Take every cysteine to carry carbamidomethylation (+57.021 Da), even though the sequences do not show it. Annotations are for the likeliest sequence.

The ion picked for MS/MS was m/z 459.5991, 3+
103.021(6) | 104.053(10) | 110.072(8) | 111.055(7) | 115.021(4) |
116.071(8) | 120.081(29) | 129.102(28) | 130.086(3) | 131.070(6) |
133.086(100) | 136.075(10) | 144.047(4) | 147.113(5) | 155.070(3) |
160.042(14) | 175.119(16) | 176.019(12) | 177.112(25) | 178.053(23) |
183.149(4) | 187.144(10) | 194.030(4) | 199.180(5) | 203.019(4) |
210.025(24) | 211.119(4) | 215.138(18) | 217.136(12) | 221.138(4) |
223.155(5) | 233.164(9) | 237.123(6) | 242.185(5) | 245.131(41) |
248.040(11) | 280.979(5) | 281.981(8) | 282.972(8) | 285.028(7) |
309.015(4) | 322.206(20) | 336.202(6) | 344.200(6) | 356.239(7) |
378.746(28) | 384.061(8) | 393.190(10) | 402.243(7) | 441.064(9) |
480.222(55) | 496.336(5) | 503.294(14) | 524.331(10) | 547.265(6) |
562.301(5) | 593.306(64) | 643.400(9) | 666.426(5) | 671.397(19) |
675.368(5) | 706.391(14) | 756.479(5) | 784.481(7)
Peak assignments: {"175.119": "y1", "393.190": "y3", "480.222": "y4", "593.306": "y5", "706.391": "y6", "356.239": "b3", "524.331": "b5", "671.397": "b6", "336.202": "b6 2+", "784.481": "b7", "211.119": "b2-NH3", "496.336": "a5", "643.400": "a6", "104.053": "immonium M", "120.081": "immonium F"}
Possible sequences:
1. ARKPAFILSSMR (confidence 99%)
Modified residues: none | Chemical formula: C61H105N19O15S | Monoisotopic mass: 1375.7758 Da | Share of listed intensity explained: 31% | Cleavages seen: 7 of 11 | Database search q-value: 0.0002 | Protein's organism: Mus musculus | Observed mass: 1375.775 Da | Stretches of unproven order: A1-K3, P4-A5, S10-M11

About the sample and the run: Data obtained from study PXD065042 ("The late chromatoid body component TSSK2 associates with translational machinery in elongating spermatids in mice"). Species of origin: Mus musculus. Sample conditions: strain: C57BL/6; material: testis lysate; treatment: anti-TSSK2 immunoprecipitation; extract: co-immunoprecipitation on Protein G beads. Proteolysis: trypsin. Instrument: Q Exactive HF (fragmentation by HCD).